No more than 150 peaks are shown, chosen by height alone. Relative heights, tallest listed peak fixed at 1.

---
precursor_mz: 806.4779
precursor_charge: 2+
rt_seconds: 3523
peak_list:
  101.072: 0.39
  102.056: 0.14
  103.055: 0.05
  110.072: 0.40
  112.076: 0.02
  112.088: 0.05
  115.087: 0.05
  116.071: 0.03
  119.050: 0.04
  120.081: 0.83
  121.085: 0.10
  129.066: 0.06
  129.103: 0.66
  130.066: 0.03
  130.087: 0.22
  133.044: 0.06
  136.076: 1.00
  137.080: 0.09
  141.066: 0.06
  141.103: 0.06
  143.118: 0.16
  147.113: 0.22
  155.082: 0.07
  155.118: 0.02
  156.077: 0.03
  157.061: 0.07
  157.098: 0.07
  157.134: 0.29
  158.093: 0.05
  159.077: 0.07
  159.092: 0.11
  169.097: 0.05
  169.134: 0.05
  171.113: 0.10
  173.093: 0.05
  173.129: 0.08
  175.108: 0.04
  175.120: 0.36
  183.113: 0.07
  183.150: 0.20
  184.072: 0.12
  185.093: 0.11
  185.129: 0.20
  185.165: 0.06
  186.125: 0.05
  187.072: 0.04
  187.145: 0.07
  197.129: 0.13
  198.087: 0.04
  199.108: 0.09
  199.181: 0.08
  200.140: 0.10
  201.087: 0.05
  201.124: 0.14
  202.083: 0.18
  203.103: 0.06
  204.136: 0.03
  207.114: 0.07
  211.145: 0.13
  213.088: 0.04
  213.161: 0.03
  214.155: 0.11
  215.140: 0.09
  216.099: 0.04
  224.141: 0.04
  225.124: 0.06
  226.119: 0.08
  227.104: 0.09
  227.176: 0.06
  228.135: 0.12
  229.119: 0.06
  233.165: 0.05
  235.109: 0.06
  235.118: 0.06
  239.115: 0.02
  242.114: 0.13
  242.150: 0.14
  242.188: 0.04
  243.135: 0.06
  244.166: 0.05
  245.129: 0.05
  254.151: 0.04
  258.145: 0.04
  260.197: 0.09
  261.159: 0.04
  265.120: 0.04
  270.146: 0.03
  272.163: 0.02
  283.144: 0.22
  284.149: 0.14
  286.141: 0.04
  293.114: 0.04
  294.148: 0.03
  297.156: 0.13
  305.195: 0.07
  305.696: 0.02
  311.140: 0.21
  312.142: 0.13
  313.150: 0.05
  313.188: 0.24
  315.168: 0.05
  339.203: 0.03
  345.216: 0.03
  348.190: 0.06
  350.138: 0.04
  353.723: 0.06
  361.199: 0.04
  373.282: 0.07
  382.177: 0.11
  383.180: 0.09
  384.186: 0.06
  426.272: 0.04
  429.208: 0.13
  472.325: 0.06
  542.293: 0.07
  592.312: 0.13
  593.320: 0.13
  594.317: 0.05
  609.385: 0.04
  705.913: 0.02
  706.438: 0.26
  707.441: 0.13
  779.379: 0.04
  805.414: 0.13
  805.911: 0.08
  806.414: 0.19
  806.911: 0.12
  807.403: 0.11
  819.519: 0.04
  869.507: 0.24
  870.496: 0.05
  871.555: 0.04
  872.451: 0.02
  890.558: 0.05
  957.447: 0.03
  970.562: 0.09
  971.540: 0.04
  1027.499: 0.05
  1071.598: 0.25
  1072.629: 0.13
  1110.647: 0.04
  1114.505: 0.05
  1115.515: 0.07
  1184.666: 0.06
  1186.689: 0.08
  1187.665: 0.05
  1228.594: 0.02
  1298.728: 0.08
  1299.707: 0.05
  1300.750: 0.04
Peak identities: 147.11 -> y1+, 260.20 -> y2+, 373.28 -> y3+, 871.56 -> y8+, 1072.63 -> y10+, 1186.69 -> y11+, 185.13 -> b2+, 313.19 -> b3+, 426.27 -> b4+, 129.10 -> y1-H2O+, 130.09 -> y1-NH3+, 242.19 -> y2-H2O+, 157.13 -> a2+, 101.07 -> imm. Q
Assignment: AIQLNSNSVQALLLK (confidence 0.90)
Molecular formula: C71H126N20O22 | Monoisotopic mass: 1610.9356 Da | Precursor error: +3.5 ppm | Explained intensity: 18% | Backbone bonds with an ion: 8 of 14 | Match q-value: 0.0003 | Neutral mass: 1610.941 Da

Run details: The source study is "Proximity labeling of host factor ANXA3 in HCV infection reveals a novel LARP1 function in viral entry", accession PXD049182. Conditions of this sample: organism: Homo sapiens; hepatitis C virus; strain: Huh7.5; material: cell lysate streptavidin pull-down; extract: biotinylated proteins, streptavidin enrichment, in-gel trypsin digest. Protease for the digest: trypsin. Mass spectrometer Q Exactive, fragmentation HCD.